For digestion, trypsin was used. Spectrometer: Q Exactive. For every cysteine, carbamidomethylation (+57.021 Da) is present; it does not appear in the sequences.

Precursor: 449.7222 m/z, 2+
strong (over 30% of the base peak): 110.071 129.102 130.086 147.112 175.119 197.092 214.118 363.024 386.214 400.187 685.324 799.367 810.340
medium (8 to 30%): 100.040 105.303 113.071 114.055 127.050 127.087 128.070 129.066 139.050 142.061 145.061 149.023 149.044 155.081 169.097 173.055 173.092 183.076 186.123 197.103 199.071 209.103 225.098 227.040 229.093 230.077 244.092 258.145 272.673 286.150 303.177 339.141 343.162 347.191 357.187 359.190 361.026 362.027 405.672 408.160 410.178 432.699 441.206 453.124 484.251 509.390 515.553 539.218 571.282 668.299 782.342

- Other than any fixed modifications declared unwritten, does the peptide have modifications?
  No reportable modification.

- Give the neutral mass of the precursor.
  Subtract 1.00728 from the m/z and multiply the result by 2: 897.430 Da.

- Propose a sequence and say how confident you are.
  VNNSHAEK
How sure: confident

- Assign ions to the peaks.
  110.071,H immonium
129.102,y1-H2O
130.086,y1-NH3
147.112,y1
186.123,a2
197.092,b2-NH3
197.103,internal SH-CO
209.103,internal HA
214.118,b2
225.098,internal SH
229.093,internal NN
258.145,y2-H2O
339.141,internal NSH
343.162,y6++
347.191,y3
400.187,y7++
410.178,internal NSHA
441.206,parent-NH3++
484.251,y4
571.282,y5
668.299,y6-NH3
685.324,y6
782.342,y7-NH3
799.367,y7